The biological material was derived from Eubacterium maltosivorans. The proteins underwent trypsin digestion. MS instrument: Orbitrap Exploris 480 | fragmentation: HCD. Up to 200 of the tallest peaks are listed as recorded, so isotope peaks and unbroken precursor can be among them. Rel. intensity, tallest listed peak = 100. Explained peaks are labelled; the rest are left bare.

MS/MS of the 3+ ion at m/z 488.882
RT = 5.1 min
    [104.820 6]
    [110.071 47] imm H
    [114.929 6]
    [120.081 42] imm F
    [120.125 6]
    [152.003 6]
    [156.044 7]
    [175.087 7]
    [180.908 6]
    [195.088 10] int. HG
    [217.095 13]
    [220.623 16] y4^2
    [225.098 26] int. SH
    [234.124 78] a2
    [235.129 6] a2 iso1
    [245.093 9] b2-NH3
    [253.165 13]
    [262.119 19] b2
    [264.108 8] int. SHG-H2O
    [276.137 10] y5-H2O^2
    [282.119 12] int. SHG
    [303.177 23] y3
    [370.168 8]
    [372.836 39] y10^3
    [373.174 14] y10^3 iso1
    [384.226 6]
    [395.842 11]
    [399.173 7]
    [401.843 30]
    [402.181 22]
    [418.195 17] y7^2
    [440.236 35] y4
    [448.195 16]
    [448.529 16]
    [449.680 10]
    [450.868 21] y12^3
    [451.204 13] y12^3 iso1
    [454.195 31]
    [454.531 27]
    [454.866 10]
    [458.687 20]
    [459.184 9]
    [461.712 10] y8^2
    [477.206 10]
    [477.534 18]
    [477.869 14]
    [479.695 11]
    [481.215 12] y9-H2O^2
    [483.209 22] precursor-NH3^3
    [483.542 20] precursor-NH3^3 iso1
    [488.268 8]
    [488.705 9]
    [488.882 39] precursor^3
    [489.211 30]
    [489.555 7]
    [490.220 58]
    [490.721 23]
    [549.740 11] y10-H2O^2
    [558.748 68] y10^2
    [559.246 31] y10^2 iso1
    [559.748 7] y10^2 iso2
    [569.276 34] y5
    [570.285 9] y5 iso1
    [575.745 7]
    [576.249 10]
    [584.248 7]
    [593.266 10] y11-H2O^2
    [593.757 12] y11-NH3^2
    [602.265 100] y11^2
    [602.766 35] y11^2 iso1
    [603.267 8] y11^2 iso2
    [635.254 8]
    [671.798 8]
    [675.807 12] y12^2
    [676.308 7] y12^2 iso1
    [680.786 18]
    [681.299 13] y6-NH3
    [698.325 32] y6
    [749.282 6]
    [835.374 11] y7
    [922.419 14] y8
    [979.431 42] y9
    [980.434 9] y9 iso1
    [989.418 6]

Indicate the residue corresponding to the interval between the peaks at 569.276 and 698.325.
The distance between the peaks is 129.049, which fits the residue mass of glutamate (E), 129.043.

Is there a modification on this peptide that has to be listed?
No modifications to list.

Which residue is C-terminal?
Arginine, i.e. R.

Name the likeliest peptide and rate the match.
NFSHGSHEEHAGR
Assignment confidence: 99%
Runners-up: -